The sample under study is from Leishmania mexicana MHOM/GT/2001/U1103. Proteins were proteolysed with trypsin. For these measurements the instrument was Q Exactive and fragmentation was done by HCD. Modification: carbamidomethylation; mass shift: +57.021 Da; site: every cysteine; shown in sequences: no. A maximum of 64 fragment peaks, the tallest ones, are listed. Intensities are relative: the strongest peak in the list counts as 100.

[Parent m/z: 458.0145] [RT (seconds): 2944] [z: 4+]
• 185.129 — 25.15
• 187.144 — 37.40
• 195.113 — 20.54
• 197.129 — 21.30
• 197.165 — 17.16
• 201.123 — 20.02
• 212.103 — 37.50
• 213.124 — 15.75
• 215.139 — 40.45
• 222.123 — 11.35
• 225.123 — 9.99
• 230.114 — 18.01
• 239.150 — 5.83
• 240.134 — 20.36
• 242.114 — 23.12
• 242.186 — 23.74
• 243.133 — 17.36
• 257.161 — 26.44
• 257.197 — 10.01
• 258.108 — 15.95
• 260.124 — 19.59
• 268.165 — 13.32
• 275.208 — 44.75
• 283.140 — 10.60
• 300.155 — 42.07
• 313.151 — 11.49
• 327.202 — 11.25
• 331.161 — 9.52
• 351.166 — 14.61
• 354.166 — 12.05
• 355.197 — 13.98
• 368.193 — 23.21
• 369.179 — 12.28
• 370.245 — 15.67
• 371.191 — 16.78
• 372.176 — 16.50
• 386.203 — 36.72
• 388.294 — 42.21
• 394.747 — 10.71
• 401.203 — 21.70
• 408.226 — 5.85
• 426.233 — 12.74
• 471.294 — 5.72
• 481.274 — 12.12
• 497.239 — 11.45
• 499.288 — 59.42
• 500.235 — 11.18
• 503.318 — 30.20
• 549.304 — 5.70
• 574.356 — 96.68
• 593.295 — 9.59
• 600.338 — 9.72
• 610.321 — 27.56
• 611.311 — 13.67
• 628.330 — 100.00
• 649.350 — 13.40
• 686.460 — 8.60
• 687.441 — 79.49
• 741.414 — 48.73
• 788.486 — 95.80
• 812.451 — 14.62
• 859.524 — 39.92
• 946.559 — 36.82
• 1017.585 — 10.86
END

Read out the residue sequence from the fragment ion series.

The precursor ion at m/z 458.0145 carries charge 4+, so its neutral mass is 1828.029 Da.

Start at 19.018 (water plus a proton) and follow the y series from the C-terminus:
y2 275.208: +256.190 = a mass that would fit K + K
y3 388.294: +113.086 = L/I
y4 503.318: +115.024 = D
y5 574.356: +71.038 = A
y6 687.441: +113.085 = L/I
y7 788.486: +101.045 = T
y8 859.524: +71.038 = A
y9 946.559: +87.035 = S
y10 1017.585: +71.026 = A
Last y ion to MH+: 811.45 = residues not identified by this step

b fragments, read from the N-terminus, starting with one proton (1.007):
b2 257.161: +256.154 = a gap (could be K + Q, in either order)
b3 386.203: +129.042 = E
b4 499.288: +113.085 = L/I
b5 628.330: +129.042 = E
b6 741.414: +113.084 = L/I
b7 812.451: +71.037 = A

Together the steps give (256.154 Da)ELELAASATLADL(256.190 Da), with each open stretch written as its mass. Leu and Ile weigh the same, so both are written L.

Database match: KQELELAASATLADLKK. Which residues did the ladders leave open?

256.154 = KQ (calculated 256.154)
256.190 = KK (calculated 256.190)
Calculated mass 1828.031 Da; observed 1828.029 Da.

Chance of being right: 99%
Annotated peaks:
| m/z | ion |
|---|---|
| 185.129 | int LA |
| 187.144 | int TL-CO |
| 197.129 | int TL-H2O |
| 212.103 | int AAS-H2O |
| 215.139 | int TL |
| 225.123 | int EL-H2O |
| 230.114 | int AAS |
| 239.150 | b2-H2O |
| 240.134 | b2-NH3 |
| 242.114 | int SAT-H2O |
| 242.186 | int LK |
| 243.133 | int EL |
| 257.161 | b2 |
| 257.197 | y2-H2O |
| 258.108 | int QE |
| 260.124 | int SAT |
| 275.208 | y2 |
| 300.155 | int LAD |
| 331.161 | int ASAT |
| 354.166 | int ELE-H2O |
| 368.193 | b3-H2O |
| 369.179 | b3-NH3 |
| 371.191 | int QEL |
| 372.176 | int ELE |
| 386.203 | b3 |
| 388.294 | y3 |
| 394.747 | y7^2 |
| 401.203 | int TLAD |
| 471.294 | a4 |
| 481.274 | b4-H2O |
| 499.288 | b4 |
| 500.235 | int QELE |
| 503.318 | y4 |
| 574.356 | y5 |
| 600.338 | a5 |
| 610.321 | b5-H2O |
| 628.330 | b5 |
| 687.441 | y6 |
| 741.414 | b6 |
| 788.486 | y7 |
| 812.451 | b7 |
| 859.524 | y8 |
| 946.559 | y9 |
| 1017.585 | y10 |